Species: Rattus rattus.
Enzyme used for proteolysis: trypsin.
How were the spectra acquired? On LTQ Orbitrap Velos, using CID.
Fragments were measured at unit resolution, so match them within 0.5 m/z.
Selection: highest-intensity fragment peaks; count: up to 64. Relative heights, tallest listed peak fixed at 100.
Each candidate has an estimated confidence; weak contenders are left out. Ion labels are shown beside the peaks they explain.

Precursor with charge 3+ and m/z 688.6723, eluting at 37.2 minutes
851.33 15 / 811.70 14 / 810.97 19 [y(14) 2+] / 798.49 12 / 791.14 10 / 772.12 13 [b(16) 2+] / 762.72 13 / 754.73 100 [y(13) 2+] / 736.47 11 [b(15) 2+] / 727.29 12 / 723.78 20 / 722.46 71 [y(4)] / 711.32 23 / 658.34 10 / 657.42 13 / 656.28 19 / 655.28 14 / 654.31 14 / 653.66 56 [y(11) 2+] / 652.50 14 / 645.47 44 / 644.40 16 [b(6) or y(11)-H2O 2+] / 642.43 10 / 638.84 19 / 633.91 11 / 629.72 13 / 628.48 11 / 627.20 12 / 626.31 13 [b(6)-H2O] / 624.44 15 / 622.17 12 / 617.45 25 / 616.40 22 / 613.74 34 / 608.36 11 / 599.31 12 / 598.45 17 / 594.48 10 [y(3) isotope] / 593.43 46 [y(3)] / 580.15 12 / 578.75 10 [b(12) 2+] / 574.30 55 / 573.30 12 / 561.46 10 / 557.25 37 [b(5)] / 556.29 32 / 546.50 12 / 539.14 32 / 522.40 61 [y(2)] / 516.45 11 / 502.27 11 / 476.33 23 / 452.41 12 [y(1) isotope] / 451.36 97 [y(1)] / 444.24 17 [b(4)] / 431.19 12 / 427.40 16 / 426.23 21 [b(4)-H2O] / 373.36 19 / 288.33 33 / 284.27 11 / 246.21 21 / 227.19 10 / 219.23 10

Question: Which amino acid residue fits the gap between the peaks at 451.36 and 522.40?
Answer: The difference is 71.04, which corresponds to alanine (A), residue mass 71.04.

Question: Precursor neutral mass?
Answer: The calculation (m/z − 1.00728) × 3 returns 2062.995 Da.

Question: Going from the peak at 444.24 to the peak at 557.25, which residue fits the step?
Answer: Delta = 113.01; match: leucine or isoleucine (L/I) (residue mass 113.08).

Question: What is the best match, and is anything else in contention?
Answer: [+42.0106]-AENSLSDGGPADSVEAAK[+304.2054]
Conf.: 0.99
Lower-ranked matches: none close

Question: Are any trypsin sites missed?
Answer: Count: 0.

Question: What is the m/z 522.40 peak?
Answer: For m/z 522.40, the assignment is y(2): the last 2 residues (AK), charge 1+.